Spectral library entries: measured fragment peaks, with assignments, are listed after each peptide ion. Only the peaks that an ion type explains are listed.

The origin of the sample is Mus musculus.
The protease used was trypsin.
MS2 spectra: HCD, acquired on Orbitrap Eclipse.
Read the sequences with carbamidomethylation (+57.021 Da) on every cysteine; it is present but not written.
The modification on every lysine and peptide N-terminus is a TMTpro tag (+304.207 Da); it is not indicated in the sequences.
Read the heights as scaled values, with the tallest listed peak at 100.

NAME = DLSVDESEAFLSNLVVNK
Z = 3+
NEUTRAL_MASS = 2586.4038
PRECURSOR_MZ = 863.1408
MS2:
(834.454,100) [b5];
(664.432,99) [y3];
(565.363,85) [y2];
(451.320,75) [y1];
(620.358,73) [b3];
(120.081,72) [F immonium];
(719.427,71) [b4];
(963.496,69) [b6];
(763.500,59) [y4];
(1250.608,56) [b9];
(305.215,46) [whole tag];
(1179.572,40) [b8];
(1032.517,36) [b7-H2O];
(420.242,33) [b1];
(199.071,32) [int(ES-H2O)];
(533.326,28) [b2];
(602.347,25) [b3-H2O];
(245.077,23) [int(DE)];
(701.417,22) [b4-H2O];
(217.082,22) [int(ES)];
(315.167,21) [int(LSN)];
(1397.679,20) [b10]
Chance of being right: 99%

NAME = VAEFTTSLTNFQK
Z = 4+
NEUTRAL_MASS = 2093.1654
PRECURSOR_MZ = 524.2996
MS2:
(451.320,100) [y1];
(120.081,79) [F immonium];
(604.363,74) [b3];
(579.379,34) [y2];
(751.432,32) [b4];
(475.320,30) [b2];
(562.353,28) [y2-NH3];
(404.283,25) [b1];
(726.449,15) [y3];
(305.215,11) [whole tag];
(852.480,8) [b5];
(840.491,7) [y4];
(941.540,7) [y5];
(834.469,7) [b5-H2O];
(723.438,6) [a4];
(1022.549,6) [b7-H2O];
(376.288,6) [a1];
(281.680,6) [y2-NH3^2]
Chance of being right: 99%

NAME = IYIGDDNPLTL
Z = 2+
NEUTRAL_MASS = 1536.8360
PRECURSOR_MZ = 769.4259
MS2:
(1095.564,100) [b7];
(581.362,85) [b2];
(981.521,62) [b6];
(418.299,49) [b1];
(694.446,43) [b3];
(183.149,28) [int(PL-CO)];
(866.494,19) [b5];
(1067.570,18) [a7];
(751.469,18) [b4];
(390.304,17) [a1];
(553.367,15) [a2];
(305.214,14) [whole tag];
(328.223,12) [y3-H2O];
(312.192,12) [int(PLT)];
(666.450,11) [a3];
(233.150,9) [y2];
(211.144,8) [int(PL)];
(402.126,8) [int(GDDN)];
(1078.536,8) [b7-NH3]
Chance of being right: 99%

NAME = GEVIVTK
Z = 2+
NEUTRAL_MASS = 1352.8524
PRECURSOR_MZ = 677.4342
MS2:
(703.432,100) [b4];
(590.347,95) [b3];
(802.500,69) [b5];
(491.279,66) [b2];
(552.368,63) [y2];
(651.437,61) [y3];
(451.320,35) [y1];
(764.521,31) [y4];
(903.548,22) [b6];
(562.352,22) [a3];
(305.215,16) [whole tag];
(675.436,16) [a4];
(863.588,13) [y5];
(362.236,13) [b1];
(463.284,12) [a2];
(774.505,6) [a5];
(885.537,5) [b6-H2O];
(992.632,5) [y6];
(668.429,2) [prec-H2O^2]
Chance of being right: 99%